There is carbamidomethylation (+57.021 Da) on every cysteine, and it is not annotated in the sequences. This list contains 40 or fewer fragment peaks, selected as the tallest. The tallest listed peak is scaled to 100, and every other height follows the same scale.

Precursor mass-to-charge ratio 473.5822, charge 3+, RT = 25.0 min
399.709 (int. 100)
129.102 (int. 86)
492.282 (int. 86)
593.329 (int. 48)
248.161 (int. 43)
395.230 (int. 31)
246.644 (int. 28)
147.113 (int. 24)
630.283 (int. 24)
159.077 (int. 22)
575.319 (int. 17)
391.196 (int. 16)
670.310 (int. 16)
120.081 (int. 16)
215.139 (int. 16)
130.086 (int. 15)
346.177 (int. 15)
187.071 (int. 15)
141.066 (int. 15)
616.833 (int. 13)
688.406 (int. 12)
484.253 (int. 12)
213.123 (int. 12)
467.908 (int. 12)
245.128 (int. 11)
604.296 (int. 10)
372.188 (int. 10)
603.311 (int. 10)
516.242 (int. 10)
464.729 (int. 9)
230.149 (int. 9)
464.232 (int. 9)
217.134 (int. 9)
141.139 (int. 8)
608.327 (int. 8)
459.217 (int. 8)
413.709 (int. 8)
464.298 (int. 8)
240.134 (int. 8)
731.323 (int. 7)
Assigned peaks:
147.11 → y1 +K
248.16 → y2 +T
395.23 → y3 +F
492.28 → y4 +P
246.64 → y4++
575.32 → y5 +T[Dehydrated]
688.41 → y6 +L
616.83 → y12++
187.07 → b2 +GE
372.19 → b4 +KG
459.22 → b5 +S
516.24 → b6 +G
630.28 → b7 +N
464.23 → b10++ +TLT[Dehydrated]
129.10 → y1-H2O
130.09 → y1-NH3
230.15 → y2-H2O
608.33 → y12-NH3++
413.71 → b9-H2O++
159.08 → a2
467.91 → prec-NH3+++
215.14 → int(TL)
217.13 → int(PF-CO)
245.13 → int(PF)
346.18 → int(PFT)
120.08 → F immonium
464.73 → b10++ isotope
Top hit: GEKGSGNTLT[Dehydrated]PFTK
Confidence: 60%
Could also be: GEKGSGNT[Dehydrated]LTPFTK (confidence 20%)
The peaks do not settle the modification site.
Observed mass: 1417.725 Da

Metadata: Conditions of this sample: run type: standard; material: synthetic tryptic peptide pool. Tandem mass spectra were obtained on Orbitrap Fusion ETD by means of HCD fragmentation. No biological sample was used; the peptides were synthesised.